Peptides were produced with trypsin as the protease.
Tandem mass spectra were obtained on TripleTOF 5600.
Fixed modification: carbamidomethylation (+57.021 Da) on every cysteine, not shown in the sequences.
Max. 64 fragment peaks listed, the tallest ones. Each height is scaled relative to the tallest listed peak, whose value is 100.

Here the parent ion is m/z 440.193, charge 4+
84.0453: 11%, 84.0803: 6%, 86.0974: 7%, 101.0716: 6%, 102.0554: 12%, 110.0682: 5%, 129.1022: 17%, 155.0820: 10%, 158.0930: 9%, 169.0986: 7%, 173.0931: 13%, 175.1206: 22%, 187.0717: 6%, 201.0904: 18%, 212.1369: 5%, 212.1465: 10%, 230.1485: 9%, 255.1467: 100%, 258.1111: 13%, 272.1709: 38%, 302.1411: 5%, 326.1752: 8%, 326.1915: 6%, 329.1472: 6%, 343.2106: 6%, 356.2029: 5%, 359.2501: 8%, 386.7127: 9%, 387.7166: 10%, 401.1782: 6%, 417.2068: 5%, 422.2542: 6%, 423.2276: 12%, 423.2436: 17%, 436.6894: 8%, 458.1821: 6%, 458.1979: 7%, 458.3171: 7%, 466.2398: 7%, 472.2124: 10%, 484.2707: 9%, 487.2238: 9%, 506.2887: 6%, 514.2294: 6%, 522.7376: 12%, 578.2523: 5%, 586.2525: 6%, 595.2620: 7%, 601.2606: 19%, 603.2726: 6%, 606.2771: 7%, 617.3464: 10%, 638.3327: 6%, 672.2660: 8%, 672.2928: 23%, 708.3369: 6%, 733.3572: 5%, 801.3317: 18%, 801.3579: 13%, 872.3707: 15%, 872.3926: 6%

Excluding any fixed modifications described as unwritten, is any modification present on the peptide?
Nope.

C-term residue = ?
The residue is arginine (R).

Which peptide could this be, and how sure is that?
AEAGEAGQATAEAECHR
Probability correct: 99%

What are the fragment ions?
y1: 175.1206
y3: 472.2124
y4: 601.2606
y5: 672.2928
y6: 801.3317
y6²⁺: 401.1782
y7: 872.3707
y7²⁺: 436.6894
y8²⁺: 487.2238
y9²⁺: 522.7376
b2: 201.0904
b4: 329.1472
b5: 458.1821
b7: 586.2525
y1-NH3: 158.0930
y9-NH3²⁺: 514.2294
y10-NH3²⁺: 578.2523
y11-H2O²⁺: 606.2771
a2: 173.0931
internal EAG: 258.1111
Imm-E-H2O: 84.0453
Imm-Q: 101.0716
Imm-E: 102.0554

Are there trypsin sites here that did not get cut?
None.

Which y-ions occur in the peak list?
y1, y3, y4, y5, y6, y7, y8 and y9.

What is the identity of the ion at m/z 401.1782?
The ion at m/z 401.1782 is y6²⁺, corresponding to the last 6 residues (EAECHR), charge 2+.